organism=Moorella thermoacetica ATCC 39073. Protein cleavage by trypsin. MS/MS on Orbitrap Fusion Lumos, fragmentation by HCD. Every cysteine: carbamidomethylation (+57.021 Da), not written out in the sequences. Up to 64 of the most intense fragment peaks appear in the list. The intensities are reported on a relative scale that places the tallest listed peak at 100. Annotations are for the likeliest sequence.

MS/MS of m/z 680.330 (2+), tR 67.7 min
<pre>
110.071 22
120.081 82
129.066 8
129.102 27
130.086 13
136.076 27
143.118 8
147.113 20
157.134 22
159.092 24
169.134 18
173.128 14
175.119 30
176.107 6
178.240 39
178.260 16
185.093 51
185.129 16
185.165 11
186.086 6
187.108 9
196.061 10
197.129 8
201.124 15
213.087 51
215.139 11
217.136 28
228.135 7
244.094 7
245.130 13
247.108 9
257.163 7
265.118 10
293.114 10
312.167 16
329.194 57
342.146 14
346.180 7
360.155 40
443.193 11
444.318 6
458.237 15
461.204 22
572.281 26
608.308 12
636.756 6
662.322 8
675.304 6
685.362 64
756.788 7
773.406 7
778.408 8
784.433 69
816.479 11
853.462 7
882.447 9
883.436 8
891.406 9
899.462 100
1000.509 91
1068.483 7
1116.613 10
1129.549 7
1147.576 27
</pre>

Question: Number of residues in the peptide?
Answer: The peptide has 12 residues.

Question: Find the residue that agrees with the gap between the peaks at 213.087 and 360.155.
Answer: The gap amounts to 147.068; the matching residue is phenylalanine (F) at residue mass 147.068.

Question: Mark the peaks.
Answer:
- y1, 175.12
- y3, 329.19
- y4, 458.24
- y5, 572.28
- y6, 685.36
- y7, 784.43
- y8, 899.46
- y9, 1000.51
- y10, 1147.58
- b2, 213.09
- b3, 360.16
- b4, 461.20
- b6, 675.30
- y3-17, 312.17
- b3-18, 342.15
- b4-18, 443.19
- a2, 185.09
- internal PF-28, 217.14
- internal IN, 228.14
- internal NE, 244.09
- internal PF, 245.13
- imm F, 120.08

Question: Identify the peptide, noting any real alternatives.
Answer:
#1 DPFTDVINEPGR, probability 99%

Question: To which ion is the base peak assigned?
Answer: m/z 899.462 = y8; the last 8 residues (DVINEPGR), charge 1+.

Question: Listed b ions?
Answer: b2, b3, b4 and b6.

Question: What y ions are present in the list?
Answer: y1, y3, y4, y5, y6, y7, y8, y9 and y10.